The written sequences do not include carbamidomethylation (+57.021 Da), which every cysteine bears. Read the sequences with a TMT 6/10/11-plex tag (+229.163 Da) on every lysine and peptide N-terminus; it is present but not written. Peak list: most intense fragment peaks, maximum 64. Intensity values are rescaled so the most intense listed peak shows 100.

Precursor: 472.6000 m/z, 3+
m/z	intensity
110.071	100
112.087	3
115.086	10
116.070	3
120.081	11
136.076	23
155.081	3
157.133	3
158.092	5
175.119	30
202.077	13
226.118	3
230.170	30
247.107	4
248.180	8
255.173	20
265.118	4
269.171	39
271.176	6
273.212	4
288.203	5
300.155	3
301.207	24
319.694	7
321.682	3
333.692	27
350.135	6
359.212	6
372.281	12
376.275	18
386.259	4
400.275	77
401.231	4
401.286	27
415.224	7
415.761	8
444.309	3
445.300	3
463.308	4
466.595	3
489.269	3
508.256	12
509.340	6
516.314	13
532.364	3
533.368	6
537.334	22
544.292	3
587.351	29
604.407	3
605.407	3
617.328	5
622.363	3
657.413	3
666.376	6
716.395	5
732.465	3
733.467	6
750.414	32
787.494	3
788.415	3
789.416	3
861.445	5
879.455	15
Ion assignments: 175.119 y1 +R, 288.203 y2 +L, 401.286 y3 +L, 516.314 y4 +D, 587.351 y5 +A, 750.414 y6 +Y, 879.455 y7 +E, 301.207 b1 +A, 400.275 b2 +V, 537.334 b3 +H, 269.171 b3(2+), 666.376 b4 +E, 333.692 b4(2+), 415.224 b5(2+) +Y, 508.256 b7(2+) +AD, 158.092 y1-NH3, 271.176 y2-NH3, 861.445 y7-H2O, 273.212 a1, 372.281 a2, 509.340 a3, 466.595 p-H2O(3+), 300.155 internal ADL, 350.135 internal YAD, 110.071 imm. H, 112.087 imm. R-NH3, 136.076 imm. Y, 230.170 whole tag
Likeliest peptide: AVHEYADLLR
Chance of being right: 99%
Precursor error: +0.7 ppm
Precursor neutral mass: 1414.778 Da
Residues the ladder does not order: none

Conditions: The sample derives from Chryseobacterium sp. P567. Conditions of this sample: strain: WX1; material: cells; time: 24 h; medium: doxycycline degradation medium. Enzymatic digestion was performed using trypsin. Acquired on Orbitrap Exploris 480 with HCD.